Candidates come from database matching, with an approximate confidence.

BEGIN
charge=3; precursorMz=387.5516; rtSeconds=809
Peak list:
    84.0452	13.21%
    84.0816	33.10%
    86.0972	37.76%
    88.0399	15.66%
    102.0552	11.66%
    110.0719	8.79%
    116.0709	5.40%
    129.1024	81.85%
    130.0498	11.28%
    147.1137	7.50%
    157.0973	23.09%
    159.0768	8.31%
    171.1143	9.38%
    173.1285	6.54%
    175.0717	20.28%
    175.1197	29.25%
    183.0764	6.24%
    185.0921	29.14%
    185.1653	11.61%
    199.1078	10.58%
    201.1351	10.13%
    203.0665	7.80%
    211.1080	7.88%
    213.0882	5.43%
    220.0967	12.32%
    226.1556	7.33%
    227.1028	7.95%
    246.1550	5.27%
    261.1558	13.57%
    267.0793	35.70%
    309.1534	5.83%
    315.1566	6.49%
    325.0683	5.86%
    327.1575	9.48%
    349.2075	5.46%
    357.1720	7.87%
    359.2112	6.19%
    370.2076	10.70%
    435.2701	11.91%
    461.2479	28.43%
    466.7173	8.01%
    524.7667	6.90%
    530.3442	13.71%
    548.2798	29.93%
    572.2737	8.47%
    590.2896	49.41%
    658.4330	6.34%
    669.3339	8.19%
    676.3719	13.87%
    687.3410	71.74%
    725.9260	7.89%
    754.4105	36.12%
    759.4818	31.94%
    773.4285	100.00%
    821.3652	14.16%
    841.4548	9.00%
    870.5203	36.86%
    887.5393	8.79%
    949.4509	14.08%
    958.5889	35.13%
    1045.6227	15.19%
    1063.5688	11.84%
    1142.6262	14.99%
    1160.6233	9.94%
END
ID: DSAQTKNLKR (near certain)
Elemental formula: C47H85N17O17 | Monoisotopic mass: 1159.6309 Da | Matched intensity: 28% | Bonds covered: 7 of 9 | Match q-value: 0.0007 | Source protein: Zinc finger protein 217 (ZNF217, O75362) | Location: 550-559 | Neutral mass: 1159.633 Da | Residues the ladder does not order: N7-K9
Identified fragments:
y1 175.1197
y4 530.3442
y5 658.4330
y6 759.4818
y7 887.5393
y8 958.5889
y9 1045.6227
y9³⁺ 349.2075
b2 203.0665
y7-NH3 870.5203
y7-H2O²⁺ 435.2701
a1 88.0399
a2 175.0717
Imm-Q-NH3 84.0452
Imm-K-NH3 84.0816
Imm-L/I 86.0972

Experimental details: Taxon: Homo sapiens. Protease digestion: not performed. The instrument was orbitrap.